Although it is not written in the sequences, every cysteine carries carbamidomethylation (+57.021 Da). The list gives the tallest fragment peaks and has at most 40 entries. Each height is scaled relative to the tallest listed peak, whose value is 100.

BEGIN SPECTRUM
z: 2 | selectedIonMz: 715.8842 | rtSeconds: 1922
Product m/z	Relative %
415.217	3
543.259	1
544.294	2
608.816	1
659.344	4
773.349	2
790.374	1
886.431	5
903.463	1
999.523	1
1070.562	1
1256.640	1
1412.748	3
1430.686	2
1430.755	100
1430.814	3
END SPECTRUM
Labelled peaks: y(6) at 790.37, y(7) at 903.46, y(9)^2 at 544.29, y(10)^2 at 608.82, y(11)^2 at 659.34, b(4) at 415.22, b(11) at 1256.64, y(4)-NH3 at 543.26, y(6)-NH3 at 773.35, y(7)-NH3 at 886.43, y(8)-NH3 at 999.52, y(9)-NH3 at 1070.56, precursor at 1430.76
Proposed peptide: LTEAILTENRDR (very strong, 99%)
Modified residues: none
Elemental formula: C59H103N19O22
Mass error: +0.9 ppm
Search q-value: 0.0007
Protein match: Alpha-galactosidase (melA, P06720)
Species: Escherichia coli
Observed mass: 1429.754 Da
Peptide ends: one end was not made by the enzyme
Order not fixed by the main ion series: T7-D11

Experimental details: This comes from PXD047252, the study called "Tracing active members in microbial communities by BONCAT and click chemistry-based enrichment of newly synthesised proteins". The study's record names Saccharomyces cerevisiae and Escherichia coli str. K-12 substr. W3110. Recorded for this sample: extract: newly synthesised protein eluate (amino acid-blocked streptavidin beads). Proteolysis was carried out with trypsin. Instrument | Bruker Daltonics timsTOF series.